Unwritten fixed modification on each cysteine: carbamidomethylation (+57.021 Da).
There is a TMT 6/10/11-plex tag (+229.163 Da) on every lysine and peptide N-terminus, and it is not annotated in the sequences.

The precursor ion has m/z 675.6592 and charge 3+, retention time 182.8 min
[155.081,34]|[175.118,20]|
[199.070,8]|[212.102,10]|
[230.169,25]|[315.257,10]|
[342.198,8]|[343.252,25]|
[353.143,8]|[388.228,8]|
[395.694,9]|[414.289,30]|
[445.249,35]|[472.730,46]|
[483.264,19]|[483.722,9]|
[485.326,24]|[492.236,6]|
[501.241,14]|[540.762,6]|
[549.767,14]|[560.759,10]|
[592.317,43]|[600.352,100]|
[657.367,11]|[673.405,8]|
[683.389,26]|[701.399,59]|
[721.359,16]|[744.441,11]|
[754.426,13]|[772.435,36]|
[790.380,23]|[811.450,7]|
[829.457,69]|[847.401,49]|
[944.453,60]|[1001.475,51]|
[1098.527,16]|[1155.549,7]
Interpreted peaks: 600.352 is b4 | 829.457 is b7 | 944.453 is y10-H3PO4 | 701.399 is b5 | 1001.475 is y11-H3PO4 | 847.401 is y9-H3PO4 | 472.730 is y10-H3PO4^2 | 592.317 is y6 | 772.435 is b6 | 445.249 is y5 | 155.081 is internal-GP | 414.289 is b2 | 683.389 is b5-H2O | 230.169 is intact tag | 343.252 is b1 | 485.326 is b3 | 790.380 is y8-H3PO4 | 175.118 is y1 | 721.359 is y7 | 1098.527 is y12-H3PO4 | 501.241 is y11-H3PO4^2 | 549.767 is y12-H3PO4^2 | 754.426 is b6-H2O | 744.441 is a6 | 212.102 is internal-GPG | 315.257 is a1 | 395.694 is y8-H3PO4^2 | 673.405 is a5 | 388.228 is y4 | 1155.549 is y13-H3PO4 | 811.450 is b7-H2O
Possible identities:
  LAADTAGPGPGS[+79.9663]EFGGGVR [99%]
PTMs: phosphorylation on S12; Calculated mass: 2023.9567 Da; Mass error: -0.5 ppm; Matched intensity: 91%; From protein: Flagellar associated protein (CHLRE_06g297200v5, A0A2K3DQN7); Protein positions: 298-316; Organism: Chlamydomonas reinhardtii

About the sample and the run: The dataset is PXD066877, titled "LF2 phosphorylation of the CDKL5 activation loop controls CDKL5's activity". The sample was taken from Chlamydomonas reinhardtii. Recorded for this sample: method: TMT 6-plex, Q Exactive Plus. Digested with trypsin. Method used for fragmentation: HCD.